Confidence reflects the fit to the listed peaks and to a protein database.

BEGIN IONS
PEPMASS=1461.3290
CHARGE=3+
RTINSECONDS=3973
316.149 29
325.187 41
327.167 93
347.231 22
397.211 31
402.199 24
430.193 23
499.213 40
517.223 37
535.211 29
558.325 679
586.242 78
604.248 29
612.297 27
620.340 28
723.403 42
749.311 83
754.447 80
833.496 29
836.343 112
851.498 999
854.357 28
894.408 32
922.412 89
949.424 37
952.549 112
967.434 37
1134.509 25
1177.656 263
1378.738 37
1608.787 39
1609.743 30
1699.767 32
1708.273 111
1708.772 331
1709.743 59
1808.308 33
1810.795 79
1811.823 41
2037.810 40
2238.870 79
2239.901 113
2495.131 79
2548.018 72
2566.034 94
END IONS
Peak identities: y3 +LSK 347.23, y5 +PN 558.33, y7 +PV 754.45, y8 +P 851.50, y9 +T 952.55, y11 +PQ 1177.66, y13 +SN 1378.74, y15 +DD 1608.79, y29²⁺ 1708.27, y31²⁺ +SI 1808.31, b3 +DVT 316.15, b5 +GG 430.19, b6 +S 517.22, b7 +S 604.25, b9 +YS 854.36, b10 +I 967.43, y8-H2O 833.50, y29-NH3²⁺ 1699.77, b6-H2O 499.21, b7-H2O 586.24, b8-H2O 749.31, b9-H2O 836.34, b10-H2O 949.42, a5 402.20, internal PNL 325.19, internal PQT 327.17, internal PQTPPV 620.34, y29²⁺ M+1 1708.77
Top candidate: DVTGGSSYSIPTEYFFHPDTFYFDDDSNPQTPPVPNLSK
Confidence: 90%
PTMs: none
Molecular formula: C200H277N45O67
Precursor mass error: +0.0 ppm
Protein: Lipoprotein (MXAN_3103, Q1D7R7)
Location: 556-594
Organism: Myxococcus xanthus
Precursor neutral mass: 4380.965 Da
Order not shown by the fragments: D1-T3, P11-D24, S27-N28, P29-Q30, P33-V34, P35-N36, L37-K39

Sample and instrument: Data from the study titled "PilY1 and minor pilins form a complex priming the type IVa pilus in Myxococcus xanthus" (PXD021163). This one is from Myxococcus xanthus DK 1622. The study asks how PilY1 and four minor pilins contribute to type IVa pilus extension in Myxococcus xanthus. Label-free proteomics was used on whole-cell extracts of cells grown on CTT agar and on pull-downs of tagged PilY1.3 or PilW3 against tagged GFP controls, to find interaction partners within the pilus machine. The sample: strain: DK1622 derivative. The proteins had been digested by trypsin. MS instrument: Q Exactive.